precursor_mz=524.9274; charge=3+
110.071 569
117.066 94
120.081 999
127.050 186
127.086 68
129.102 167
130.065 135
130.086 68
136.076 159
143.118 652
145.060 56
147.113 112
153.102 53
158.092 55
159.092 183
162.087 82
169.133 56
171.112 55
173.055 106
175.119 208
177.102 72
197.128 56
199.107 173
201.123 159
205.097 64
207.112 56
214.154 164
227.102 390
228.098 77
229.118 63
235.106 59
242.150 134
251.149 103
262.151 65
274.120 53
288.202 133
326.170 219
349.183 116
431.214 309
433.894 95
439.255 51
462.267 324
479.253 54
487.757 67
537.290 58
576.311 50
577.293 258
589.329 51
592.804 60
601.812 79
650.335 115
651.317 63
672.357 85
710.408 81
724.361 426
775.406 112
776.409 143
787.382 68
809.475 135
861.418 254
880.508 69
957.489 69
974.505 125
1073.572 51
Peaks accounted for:
* 110.071 = imm H
* 120.081 = imm F
* 145.060 = a2
* 158.092 = y1-NH3
* 171.112 = int(TP-CO)
* 173.055 = b2
* 175.119 = y1
* 199.107 = int(TP)
* 201.123 = int(IS)
* 227.102 = int(PE)
* 229.118 = int(EV)
* 251.149 = int(LH)
* 262.151 = y2
* 326.170 = int(PEV)
* 349.183 = y3
* 431.214 = y7(2+)
* 433.894 = y11(3+)
* 439.255 = int(PEVL)
* 462.267 = y4
* 487.757 = y8(2+)
* 537.290 = y9(2+)
* 576.311 = int(PEVLH)
* 577.293 = y5
* 592.804 = y10-H2O(2+)
* 601.812 = y10(2+)
* 650.335 = y11(2+)
* 724.361 = y6
* 861.418 = y7
* 974.505 = y8
* 1073.572 = y9
Candidate sequences:
1. GDTPEVLHFDISSR (near certain, 99%)
Mods: none
Elemental formula: C68H105N19O24
Calculated monoisotopic mass: 1571.7580 Da
Error: +1.5 ppm
Bond coverage: 12 of 13
Protein: Anti-sigma-E factor RseA (rseA, P0AFX7)
Taxon: Escherichia coli

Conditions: The sample was sourced from Escherichia coli. Proteins were subjected to digestion with trypsin. Fragmentation by HCD; spectra measured on Q Exactive.